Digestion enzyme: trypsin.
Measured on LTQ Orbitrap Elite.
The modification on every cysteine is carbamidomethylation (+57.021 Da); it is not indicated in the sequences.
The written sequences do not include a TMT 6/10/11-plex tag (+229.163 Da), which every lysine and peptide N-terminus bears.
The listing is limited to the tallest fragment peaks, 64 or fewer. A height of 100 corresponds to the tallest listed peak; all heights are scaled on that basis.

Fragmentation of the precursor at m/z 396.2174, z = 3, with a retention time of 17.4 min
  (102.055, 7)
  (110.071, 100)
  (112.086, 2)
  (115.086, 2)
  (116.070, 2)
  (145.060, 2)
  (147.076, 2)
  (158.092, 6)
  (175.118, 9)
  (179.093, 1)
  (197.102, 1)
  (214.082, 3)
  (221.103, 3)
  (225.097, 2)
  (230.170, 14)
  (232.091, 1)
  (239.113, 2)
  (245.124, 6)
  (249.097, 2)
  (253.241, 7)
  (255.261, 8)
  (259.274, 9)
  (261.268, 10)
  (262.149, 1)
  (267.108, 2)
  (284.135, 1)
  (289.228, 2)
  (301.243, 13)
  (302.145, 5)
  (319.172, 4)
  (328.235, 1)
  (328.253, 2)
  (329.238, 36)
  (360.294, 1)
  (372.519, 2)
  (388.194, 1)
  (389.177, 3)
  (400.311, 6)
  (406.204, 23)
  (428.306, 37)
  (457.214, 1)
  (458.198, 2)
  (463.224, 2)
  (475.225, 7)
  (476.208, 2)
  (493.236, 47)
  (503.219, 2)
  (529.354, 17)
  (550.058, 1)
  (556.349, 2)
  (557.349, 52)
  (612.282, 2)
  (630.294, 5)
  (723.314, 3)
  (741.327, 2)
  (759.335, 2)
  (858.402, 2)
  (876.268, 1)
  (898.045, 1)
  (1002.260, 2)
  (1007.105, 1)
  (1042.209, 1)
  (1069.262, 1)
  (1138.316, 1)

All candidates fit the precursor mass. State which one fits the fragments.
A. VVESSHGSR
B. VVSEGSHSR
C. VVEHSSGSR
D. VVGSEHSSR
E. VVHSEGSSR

Answer: C, VVEHSSGSR. Per candidate, the matched b and y ions number 9 for A, 6 for B, 11 for C, 6 for D and 7 for E.

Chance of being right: 99%
Peak labels: 102.06 [imm. E], 110.07 [imm. H], 112.09 [imm. R-NH3], 145.06 [int SG], 158.09 [y1-NH3], 175.12 [y1], 197.10 [int HS-CO], 214.08 [int SSG-H2O], 225.10 [int HS], 230.17 [tag ion], 232.09 [int SSG], 239.11 [int EH-CO], 245.12 [y2-NH3], 249.10 [int EH-H2O], 262.15 [y2], 267.11 [int EH], 301.24 [a1], 302.15 [y3-NH3], 319.17 [y3], 329.24 [b1], 388.19 [y4-H2O], 389.18 [y4-NH3], 400.31 [a2], 406.20 [y4], 428.31 [b2], 475.23 [y5-H2O], 476.21 [y5-NH3], 493.24 [y5], 529.35 [a3], 557.35 [b3], 612.28 [y6-H2O], 630.29 [y6], 741.33 [y7-H2O], 759.34 [y7], 858.40 [y8]